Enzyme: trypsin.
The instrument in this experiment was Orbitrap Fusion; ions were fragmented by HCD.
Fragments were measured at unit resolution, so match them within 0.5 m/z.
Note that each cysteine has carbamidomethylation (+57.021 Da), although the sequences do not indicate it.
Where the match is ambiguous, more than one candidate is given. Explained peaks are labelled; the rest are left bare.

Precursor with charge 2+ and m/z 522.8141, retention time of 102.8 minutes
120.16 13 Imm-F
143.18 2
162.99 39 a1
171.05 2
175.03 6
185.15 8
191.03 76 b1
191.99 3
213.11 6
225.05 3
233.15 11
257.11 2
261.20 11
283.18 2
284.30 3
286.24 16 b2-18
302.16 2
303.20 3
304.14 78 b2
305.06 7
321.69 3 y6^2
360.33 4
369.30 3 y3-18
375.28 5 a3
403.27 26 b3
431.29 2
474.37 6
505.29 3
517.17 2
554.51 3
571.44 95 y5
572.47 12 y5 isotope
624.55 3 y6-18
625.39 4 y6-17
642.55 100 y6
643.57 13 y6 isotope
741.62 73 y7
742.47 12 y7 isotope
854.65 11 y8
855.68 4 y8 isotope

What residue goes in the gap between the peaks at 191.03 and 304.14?
Observed 113.11, residue mass 113.08, matched to leucine or isoleucine (L/I).

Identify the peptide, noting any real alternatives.
1. [Carbamyl]-FLVAPSLVR, probability 90%

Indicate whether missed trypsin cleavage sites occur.
None.

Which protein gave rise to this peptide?
CYTH domain-containing protein (TK0001_5342, A0A2N9AX98), residues 7 to 15 (shared; other genes: 1).

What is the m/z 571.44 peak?
At m/z 571.44 the ion is y5, which denotes the last 5 residues (PSLVR), charge 1+.